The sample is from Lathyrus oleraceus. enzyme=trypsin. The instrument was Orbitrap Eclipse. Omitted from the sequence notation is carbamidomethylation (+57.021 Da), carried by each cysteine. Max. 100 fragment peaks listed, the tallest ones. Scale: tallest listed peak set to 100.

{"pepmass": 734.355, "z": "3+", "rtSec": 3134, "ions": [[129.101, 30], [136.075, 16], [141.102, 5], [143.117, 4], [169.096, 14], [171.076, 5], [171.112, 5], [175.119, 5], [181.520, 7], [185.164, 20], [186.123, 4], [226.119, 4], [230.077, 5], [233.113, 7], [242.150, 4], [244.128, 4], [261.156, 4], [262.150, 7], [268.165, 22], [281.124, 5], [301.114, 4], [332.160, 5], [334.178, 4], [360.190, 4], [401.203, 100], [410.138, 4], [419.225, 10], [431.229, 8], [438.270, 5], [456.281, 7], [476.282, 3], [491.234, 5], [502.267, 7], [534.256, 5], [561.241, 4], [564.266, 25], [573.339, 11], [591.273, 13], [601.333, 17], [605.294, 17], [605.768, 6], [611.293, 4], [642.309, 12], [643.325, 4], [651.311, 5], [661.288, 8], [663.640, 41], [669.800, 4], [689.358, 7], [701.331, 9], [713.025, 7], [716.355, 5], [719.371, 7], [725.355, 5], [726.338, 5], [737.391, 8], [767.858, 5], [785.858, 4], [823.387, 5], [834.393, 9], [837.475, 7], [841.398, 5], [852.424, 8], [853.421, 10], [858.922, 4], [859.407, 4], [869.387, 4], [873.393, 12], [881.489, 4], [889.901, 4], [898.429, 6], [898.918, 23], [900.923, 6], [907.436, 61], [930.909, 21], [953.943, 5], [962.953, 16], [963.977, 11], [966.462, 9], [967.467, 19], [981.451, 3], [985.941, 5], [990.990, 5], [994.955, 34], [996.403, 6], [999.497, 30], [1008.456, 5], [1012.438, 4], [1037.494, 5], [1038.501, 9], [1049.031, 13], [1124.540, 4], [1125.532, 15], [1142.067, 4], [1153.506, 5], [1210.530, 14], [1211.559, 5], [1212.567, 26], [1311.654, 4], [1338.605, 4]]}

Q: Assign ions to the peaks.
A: 129.101 is y1-H2O, 185.164 is a2, 186.123 is y2-H2O, 230.077 is GGD internal, 244.128 is y3-NH3, 261.156 is y3, 360.190 is y8++, 410.138 is DFM[Oxidation] internal, 419.225 is y5, 438.270 is b4-H2O, 456.281 is b4, 491.234 is y10++, 534.256 is y6, 591.273 is y7, 605.768 is y13++, 661.288 is y14-NH3++, 663.640 is y19+++, 669.800 is y14++, 701.331 is y20+++, 713.025 is precursor-CH4SO+++, 719.371 is y8, 726.338 is y15++, 834.393 is y9, 841.398 is y17-CH4SO++, 873.393 is y17++, 930.909 is y18++, 962.953 is y19-CH4SO++, 981.451 is y10, 985.941 is y19-H2O++, 994.955 is y19++, 1153.506 is y12, 1210.530 is y13, 1338.605 is y14

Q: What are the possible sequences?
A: VIKDFM[Oxidation]IQGGDFDKGN[Deamidated]GTGGK [98%]